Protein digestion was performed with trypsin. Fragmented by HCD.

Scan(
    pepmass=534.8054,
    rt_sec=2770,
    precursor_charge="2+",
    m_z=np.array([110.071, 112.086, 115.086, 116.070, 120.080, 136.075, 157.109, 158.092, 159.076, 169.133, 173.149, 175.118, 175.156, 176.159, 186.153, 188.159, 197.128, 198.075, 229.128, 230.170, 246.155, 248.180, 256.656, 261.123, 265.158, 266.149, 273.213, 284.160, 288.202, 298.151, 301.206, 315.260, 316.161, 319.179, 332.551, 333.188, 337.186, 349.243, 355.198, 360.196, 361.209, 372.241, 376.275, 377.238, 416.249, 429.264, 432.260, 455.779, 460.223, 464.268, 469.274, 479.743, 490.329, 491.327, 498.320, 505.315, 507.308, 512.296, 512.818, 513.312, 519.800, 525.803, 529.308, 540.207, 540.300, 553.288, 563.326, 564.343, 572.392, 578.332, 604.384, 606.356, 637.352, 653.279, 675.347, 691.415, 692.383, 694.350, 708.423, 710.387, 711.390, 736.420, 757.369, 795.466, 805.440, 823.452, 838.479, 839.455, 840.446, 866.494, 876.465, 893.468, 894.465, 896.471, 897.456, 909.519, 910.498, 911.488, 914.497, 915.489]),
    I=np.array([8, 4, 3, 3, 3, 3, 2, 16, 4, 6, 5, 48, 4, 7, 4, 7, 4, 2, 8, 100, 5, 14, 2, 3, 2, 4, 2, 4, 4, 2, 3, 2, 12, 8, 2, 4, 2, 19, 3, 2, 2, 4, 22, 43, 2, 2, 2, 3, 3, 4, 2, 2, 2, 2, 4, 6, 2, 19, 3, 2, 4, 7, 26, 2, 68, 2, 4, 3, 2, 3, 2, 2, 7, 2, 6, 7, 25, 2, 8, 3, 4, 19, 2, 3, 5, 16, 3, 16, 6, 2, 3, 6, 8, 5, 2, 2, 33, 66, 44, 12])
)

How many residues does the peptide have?
Number of residues: 7.

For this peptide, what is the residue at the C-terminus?
The residue is arginine (R).

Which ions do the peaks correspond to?
imm R-NH3 112.086
imm F 120.080
imm Y 136.075
y1-H2O 157.109
y1-NH3 158.092
y1 175.118
y2-NH3 229.128
intact tag 230.170
y2 246.155
y5 2+ 265.158
PVS-H2O internal 266.149
PVS internal 284.160
y3-NH3 316.161
y3 333.188
a1 349.243
PVSA internal 355.198
b1 377.238
y4 432.260
parent-H2O 2+ 525.803
y5 529.308
b2 540.300
b3 637.352
y6-NH3 675.347
a4 708.423
b4 736.420
b5-H2O 805.440
b5 823.452

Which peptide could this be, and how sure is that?
[TMT6plex]-FYPVSAR
Confidence: 0.99

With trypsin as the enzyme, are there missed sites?
Zero missed sites.

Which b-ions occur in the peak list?
b1, b2, b3, b4 and b5.